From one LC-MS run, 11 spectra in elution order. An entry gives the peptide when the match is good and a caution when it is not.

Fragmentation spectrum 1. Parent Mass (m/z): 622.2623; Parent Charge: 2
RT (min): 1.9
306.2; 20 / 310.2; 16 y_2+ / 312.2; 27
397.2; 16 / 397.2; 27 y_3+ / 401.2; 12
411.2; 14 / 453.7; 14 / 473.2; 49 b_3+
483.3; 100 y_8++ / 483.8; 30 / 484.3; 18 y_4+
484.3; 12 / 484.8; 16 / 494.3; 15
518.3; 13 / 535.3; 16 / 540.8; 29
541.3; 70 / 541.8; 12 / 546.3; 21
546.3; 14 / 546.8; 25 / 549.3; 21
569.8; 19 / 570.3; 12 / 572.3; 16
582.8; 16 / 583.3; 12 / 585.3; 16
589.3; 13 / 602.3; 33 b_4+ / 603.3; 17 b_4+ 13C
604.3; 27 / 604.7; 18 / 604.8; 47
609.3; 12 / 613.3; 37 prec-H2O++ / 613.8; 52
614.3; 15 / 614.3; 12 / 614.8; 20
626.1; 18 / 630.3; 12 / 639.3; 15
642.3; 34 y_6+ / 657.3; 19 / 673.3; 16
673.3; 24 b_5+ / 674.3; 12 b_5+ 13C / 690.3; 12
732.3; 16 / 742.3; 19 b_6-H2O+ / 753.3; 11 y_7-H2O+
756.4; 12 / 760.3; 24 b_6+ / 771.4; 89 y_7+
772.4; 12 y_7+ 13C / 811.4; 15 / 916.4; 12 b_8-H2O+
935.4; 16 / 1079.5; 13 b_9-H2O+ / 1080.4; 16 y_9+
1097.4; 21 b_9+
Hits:
1) YDH[+57.0215]EASSSYK, probability 0.75

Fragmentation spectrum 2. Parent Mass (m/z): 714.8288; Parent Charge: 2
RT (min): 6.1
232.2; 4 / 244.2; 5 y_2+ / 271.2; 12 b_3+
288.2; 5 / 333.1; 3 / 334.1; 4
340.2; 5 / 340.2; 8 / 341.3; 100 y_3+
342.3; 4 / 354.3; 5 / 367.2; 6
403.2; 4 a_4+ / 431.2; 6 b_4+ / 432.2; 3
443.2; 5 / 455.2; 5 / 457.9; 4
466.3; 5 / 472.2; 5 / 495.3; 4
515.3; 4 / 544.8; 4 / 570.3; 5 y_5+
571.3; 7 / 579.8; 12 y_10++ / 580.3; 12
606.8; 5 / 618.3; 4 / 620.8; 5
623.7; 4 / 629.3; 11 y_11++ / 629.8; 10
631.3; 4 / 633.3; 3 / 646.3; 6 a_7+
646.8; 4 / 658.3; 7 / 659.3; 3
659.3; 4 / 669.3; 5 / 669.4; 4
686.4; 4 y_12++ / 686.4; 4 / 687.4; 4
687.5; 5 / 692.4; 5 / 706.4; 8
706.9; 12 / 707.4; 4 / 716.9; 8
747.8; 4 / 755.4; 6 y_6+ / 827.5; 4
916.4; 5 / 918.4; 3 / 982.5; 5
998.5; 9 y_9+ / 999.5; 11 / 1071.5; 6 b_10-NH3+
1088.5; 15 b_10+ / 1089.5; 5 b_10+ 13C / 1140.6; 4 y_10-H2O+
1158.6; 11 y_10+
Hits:
1) GNVC[+57.0215]GDAK[+57.0215]NDPPK, probability 0.70

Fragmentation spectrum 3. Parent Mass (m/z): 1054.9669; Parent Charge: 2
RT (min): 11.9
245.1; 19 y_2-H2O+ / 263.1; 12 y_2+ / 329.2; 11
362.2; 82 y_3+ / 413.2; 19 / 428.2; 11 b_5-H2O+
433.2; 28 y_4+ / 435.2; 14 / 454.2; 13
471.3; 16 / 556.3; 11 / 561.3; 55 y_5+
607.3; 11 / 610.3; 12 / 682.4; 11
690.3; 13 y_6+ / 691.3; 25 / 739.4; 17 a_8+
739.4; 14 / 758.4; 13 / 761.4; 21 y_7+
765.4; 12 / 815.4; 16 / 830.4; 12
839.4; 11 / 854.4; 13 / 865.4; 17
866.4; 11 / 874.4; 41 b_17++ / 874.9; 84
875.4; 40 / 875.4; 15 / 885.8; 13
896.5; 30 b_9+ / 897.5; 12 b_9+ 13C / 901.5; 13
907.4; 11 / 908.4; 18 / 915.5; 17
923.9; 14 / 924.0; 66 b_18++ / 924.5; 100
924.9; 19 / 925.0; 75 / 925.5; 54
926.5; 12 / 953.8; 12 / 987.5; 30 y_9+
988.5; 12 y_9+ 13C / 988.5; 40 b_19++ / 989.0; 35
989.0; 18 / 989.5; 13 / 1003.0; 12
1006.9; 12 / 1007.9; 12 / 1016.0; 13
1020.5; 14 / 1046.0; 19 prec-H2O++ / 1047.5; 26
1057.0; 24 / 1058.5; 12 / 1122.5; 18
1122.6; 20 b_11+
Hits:
1) ASGETAIHEPEPEAEQAVED, probability 0.99
Modifications: none
Mass error: +0.5 ppm
Bonds covered: 9 of 19

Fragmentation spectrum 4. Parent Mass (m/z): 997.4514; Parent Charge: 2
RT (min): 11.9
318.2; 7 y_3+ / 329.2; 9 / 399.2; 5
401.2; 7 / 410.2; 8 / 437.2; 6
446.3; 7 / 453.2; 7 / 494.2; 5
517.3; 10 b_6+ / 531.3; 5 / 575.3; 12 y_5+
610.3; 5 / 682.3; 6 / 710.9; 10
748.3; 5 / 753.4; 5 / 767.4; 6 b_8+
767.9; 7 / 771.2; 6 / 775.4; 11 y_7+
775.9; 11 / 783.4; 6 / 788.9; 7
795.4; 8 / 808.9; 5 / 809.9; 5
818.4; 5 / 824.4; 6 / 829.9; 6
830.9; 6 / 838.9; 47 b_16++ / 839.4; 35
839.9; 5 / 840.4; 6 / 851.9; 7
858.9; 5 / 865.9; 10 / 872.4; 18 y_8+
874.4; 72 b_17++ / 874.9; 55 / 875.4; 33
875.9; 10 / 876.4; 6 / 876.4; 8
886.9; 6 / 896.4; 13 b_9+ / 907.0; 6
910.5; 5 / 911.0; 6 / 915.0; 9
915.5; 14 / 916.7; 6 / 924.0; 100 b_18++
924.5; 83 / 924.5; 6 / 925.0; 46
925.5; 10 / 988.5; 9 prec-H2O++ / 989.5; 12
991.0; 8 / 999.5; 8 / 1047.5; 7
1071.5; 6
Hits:
1) ASGETAIHEPEPEAEQAVE, probability 0.99
Modifications: none
Mass error: -1.5 ppm
Bonds covered: 9 of 18

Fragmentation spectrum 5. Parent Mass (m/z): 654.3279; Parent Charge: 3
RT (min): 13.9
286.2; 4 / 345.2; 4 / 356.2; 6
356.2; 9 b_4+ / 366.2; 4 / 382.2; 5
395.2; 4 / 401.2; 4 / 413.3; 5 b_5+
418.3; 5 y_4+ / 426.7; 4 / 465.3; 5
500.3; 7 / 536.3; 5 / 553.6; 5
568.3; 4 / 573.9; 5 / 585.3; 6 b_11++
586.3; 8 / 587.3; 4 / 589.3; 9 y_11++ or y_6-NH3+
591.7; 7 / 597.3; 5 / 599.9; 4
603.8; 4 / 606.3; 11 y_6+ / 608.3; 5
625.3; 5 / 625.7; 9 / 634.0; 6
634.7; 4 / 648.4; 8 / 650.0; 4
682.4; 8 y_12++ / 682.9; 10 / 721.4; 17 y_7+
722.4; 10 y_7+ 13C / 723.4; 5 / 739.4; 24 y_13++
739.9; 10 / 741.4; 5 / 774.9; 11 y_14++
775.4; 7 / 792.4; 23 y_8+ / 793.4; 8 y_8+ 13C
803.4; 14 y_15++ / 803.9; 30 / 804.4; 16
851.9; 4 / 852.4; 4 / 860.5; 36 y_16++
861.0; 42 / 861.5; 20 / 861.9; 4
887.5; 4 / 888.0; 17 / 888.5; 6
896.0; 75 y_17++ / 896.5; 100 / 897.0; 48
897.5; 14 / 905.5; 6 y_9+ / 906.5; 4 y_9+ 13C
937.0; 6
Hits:
1) AVANGANWSK[+57.0215]LADSTGDVK, probability 0.70

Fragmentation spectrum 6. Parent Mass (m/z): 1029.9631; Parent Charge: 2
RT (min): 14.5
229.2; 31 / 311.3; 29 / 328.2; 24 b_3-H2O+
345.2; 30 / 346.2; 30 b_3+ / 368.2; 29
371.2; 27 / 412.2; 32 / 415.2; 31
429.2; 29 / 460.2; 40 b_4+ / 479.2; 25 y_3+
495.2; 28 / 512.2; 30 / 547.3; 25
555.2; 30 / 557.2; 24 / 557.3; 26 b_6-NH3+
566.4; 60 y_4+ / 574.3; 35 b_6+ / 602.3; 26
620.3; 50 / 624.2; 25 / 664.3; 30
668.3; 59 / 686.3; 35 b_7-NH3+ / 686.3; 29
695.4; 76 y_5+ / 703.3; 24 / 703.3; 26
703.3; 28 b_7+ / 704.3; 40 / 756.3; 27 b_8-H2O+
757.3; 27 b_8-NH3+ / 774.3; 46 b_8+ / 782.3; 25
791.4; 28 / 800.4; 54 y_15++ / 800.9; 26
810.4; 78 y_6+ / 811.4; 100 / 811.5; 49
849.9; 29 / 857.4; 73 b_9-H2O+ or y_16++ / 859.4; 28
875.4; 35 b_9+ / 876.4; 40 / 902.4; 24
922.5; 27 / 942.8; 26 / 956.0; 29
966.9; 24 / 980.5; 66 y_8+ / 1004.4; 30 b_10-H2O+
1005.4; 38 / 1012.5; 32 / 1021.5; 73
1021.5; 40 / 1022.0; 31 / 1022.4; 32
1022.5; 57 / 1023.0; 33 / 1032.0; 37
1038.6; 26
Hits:
1) DTENGGEATFGGIDESK[+57.0215]FK, probability 0.70

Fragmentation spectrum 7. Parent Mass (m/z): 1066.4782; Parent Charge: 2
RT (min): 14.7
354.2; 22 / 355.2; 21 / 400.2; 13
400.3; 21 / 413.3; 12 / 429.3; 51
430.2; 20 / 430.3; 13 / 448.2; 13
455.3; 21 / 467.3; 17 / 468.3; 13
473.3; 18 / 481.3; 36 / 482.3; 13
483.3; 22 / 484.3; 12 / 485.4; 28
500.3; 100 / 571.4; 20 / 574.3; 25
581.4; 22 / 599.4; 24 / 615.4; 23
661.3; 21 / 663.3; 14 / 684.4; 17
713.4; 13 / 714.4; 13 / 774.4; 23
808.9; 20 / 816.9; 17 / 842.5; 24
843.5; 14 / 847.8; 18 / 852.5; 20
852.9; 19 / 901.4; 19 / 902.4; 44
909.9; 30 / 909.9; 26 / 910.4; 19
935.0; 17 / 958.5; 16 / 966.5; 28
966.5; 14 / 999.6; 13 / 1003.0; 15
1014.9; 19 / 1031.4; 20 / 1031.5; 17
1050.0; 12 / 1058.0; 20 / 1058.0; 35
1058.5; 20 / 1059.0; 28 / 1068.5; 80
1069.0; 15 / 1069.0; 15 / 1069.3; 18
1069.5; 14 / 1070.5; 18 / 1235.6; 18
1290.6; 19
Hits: unidentified

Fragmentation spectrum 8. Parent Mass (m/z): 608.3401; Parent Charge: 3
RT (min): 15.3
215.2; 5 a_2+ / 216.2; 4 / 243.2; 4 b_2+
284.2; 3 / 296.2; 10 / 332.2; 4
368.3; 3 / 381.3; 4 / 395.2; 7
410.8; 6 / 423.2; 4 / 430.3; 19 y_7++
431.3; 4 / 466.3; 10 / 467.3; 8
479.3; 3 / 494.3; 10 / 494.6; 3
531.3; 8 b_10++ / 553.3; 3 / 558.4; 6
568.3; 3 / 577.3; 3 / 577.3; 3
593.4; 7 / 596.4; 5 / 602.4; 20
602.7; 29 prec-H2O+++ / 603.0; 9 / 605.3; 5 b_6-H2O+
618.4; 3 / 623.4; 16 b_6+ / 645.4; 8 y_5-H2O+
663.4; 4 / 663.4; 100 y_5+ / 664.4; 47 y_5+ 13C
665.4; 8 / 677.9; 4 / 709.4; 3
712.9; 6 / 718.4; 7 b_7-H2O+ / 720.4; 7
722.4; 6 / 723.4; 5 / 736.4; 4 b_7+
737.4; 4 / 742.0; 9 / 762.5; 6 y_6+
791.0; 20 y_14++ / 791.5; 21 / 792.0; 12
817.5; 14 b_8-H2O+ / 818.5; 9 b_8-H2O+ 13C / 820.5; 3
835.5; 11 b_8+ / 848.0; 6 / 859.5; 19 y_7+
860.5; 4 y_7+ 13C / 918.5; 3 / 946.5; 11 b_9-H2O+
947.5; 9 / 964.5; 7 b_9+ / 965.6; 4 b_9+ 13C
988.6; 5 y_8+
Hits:
1) ELVGSHLVEPVPK[+57.0215]FSK, probability 0.70

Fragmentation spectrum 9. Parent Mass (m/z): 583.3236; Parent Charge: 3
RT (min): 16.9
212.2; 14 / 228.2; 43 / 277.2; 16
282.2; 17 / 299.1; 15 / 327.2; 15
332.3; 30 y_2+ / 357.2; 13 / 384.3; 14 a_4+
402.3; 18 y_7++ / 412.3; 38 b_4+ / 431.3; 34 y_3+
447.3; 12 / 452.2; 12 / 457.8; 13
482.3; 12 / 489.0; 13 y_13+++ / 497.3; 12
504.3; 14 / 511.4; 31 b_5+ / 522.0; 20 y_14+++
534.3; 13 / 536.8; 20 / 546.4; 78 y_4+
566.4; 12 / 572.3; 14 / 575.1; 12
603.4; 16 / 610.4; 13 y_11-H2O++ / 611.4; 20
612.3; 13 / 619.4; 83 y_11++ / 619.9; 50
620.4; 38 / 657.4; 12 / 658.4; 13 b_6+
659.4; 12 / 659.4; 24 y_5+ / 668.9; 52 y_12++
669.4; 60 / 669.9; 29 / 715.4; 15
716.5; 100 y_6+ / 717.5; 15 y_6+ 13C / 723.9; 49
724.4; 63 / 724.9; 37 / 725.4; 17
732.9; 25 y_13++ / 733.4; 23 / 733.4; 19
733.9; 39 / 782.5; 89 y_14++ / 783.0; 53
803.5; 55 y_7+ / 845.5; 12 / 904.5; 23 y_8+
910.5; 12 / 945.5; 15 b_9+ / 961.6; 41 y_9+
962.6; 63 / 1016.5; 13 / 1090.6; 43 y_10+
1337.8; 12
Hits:
1) AIVQVFEGTSGIDVK[+57.0215]K, probability 0.65
2) AIVQVFEGTSGIDVKK[+57.0215], probability 0.05

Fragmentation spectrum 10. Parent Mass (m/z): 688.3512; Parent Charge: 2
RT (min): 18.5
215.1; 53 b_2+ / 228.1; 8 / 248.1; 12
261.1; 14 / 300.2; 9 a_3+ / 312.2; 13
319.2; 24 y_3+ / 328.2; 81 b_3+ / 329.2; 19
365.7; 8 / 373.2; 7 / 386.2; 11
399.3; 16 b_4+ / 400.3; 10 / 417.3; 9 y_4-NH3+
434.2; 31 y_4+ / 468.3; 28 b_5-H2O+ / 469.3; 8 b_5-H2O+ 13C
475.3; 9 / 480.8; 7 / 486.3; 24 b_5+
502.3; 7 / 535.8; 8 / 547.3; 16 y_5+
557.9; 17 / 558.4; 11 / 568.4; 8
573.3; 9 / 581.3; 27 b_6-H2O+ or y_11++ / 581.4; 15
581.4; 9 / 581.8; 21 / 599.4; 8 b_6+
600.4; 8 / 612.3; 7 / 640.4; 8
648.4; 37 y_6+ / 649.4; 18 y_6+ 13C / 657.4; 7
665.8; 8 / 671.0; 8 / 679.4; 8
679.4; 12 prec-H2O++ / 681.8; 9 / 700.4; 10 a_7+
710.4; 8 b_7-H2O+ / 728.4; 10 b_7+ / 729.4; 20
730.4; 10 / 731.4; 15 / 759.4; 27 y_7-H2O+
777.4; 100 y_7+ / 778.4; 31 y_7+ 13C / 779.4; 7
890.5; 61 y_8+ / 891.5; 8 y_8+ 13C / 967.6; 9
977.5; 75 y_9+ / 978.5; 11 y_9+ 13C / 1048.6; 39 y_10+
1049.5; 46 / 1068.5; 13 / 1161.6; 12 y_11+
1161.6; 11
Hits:
1) DVIASIETLDN[+0.9840]GK, probability 0.95
Modifications: deamidation on N11
Mass error: +0.0 ppm
Bonds covered: 9 of 12

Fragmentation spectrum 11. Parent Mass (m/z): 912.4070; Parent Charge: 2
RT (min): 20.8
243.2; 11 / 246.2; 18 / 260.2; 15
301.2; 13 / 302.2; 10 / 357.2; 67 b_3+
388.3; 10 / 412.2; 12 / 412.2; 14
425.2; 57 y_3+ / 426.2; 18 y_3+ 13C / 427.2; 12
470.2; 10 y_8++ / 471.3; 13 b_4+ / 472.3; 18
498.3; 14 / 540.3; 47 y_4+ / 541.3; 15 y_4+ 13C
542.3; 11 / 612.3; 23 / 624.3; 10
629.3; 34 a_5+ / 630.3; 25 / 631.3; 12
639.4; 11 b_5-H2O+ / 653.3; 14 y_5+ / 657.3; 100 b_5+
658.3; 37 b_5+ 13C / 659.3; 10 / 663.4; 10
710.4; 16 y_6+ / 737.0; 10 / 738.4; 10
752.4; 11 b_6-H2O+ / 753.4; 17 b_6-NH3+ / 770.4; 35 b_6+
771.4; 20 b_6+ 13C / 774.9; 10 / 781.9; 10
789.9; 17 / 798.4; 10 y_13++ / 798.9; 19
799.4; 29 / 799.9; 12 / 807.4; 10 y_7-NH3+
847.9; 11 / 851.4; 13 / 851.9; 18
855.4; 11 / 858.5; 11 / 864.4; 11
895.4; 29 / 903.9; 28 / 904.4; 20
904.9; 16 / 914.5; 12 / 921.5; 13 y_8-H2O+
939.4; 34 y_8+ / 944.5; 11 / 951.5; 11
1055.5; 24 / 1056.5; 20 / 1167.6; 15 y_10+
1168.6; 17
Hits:
1) DLQNWLN[+0.9840]DNGIDYDK, probability 0.85
2) DLQNWLNDN[+0.9840]GIDYDK, probability 0.15
Modifications: deamidation on N7
Mass error: -0.8 ppm
Bonds covered: 10 of 14

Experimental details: The sample was taken from Saccharomyces cerevisiae. Label-free proteomics of vacuoles isolated from wild-type and vps35Δ (retromer-deficient) Saccharomyces cerevisiae BY4741 cells harvested at stationary phase. The aim is to identify retromer cargoes that accumulate on vacuoles when retromer fails and that promote vacuolar membrane curvature linked to lipid droplet degradation. Vacuoles isolated from stationary-phase yeast cells; label-free LC-MS/MS acquired on Orbitrap Eclipse and timsTOF Pro for cross-validation. Sample details: strain: BY4741; material: isolated vacuoles; genotype: vps35 deletion; time: stationary phase. Protease for the digest: trypsin. Expect fragment mass errors of up to 0.5 m/z.